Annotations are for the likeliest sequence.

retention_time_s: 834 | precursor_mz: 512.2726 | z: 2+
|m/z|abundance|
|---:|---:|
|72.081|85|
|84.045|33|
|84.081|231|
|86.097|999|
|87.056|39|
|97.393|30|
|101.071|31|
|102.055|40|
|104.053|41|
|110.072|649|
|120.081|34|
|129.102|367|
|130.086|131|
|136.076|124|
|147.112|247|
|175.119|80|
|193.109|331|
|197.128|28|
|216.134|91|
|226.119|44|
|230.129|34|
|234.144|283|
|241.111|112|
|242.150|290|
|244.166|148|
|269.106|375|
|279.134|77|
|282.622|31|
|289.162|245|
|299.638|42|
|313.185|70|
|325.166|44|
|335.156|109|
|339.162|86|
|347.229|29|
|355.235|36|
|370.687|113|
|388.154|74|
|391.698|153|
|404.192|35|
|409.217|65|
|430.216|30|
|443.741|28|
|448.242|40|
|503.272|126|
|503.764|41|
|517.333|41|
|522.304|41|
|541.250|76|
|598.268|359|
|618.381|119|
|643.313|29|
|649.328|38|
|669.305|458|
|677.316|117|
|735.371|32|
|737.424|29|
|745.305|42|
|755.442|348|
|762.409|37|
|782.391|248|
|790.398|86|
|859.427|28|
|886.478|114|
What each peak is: 147.11 y1 | 234.14 y2 | 347.23 y3 | 517.33 y5 | 618.38 y6 | 755.44 y7 | 886.48 y8 | 443.74 y8++ | 269.11 b2 | 282.62 b5++ | 677.32 b6 | 339.16 b6++ | 790.40 b7 | 129.10 y1-H2O | 130.09 y1-NH3 | 216.13 y2-H2O | 737.42 y7-H2O | 388.15 b3-H2O | 859.43 b8-H2O | 430.22 b8-H2O++ | 241.11 a2 | 762.41 a7 | 503.27 precursor-H2O++ | 503.76 precursor-NH3++ | 409.22 internal HTGL | 84.08 Imm-K-NH3 | 86.10 Imm-L/I | 104.05 Imm-M | 110.07 Imm-H
ID: HMHTGLLSK
ID confidence: 0.99
Modified residues: none; Chemical formula: C44H74N14O12S; Theoretical neutral mass: 1022.5331 Da; Intensity explained: 58%; Cleavages seen: 8 of 8; From protein: Ubiquitin carboxyl-terminal hydrolase (NEZAVI_LOCUS3790, A0A9P0EAT1); Protein positions: 268-276

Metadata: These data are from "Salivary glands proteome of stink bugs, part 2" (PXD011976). The sample is from Nezara viridula. The sample: material: salivary glands; sex and stage: mature female; extract: soluble protein extract, trypsin digest. Enzyme: trypsin. Instrument | Q Exactive Plus.